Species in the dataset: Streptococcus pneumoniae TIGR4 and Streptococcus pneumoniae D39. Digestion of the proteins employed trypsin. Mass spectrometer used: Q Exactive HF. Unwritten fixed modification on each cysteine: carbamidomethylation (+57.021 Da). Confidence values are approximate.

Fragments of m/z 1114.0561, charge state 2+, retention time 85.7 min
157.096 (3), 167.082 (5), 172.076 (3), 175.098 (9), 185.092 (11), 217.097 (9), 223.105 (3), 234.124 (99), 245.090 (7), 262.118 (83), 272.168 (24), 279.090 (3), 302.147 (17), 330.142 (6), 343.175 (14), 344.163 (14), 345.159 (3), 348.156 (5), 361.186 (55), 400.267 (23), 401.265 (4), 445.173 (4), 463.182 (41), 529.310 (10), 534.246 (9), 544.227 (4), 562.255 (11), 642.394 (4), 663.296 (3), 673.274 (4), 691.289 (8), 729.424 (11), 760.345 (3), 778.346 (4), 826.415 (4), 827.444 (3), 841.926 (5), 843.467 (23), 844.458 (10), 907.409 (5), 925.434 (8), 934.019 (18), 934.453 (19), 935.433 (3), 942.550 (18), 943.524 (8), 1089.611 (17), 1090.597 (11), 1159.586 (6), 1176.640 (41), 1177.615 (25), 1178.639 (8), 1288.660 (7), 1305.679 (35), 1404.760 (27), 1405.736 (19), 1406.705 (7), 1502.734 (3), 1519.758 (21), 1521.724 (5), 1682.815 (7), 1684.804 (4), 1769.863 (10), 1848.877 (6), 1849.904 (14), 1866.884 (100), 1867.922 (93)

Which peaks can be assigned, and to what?
272.168	y2 +PR
400.267	y3 +K
529.310	y4 +E
642.394	y5 +I
729.424	y6 +S
843.467	y7 +N
942.550	y8 +V
1089.611	y9 +F
1176.640	y10 +S
1305.679	y11 +E
1404.760	y12 +V
1519.758	y13 +D
1682.815	y14 +Y
841.926	y14++
1769.863	y15 +S
262.118	b2 +NF
361.186	b3 +V
1288.660	y11-NH3
1502.734	y13-NH3
1848.877	y16-H2O
1849.904	y16-NH3
925.434	y16-NH3++
245.090	b2-NH3
343.175	b3-H2O
344.163	b3-NH3
234.124	a2
157.096	int PS-CO
167.082	int PS-H2O
185.092	int PS
348.156	int PSY
463.182	int PSYD
691.289	int PSYDVE

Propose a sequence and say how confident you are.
{"NFVPSYDVESFVNSIEKPR": "secure, 99%"}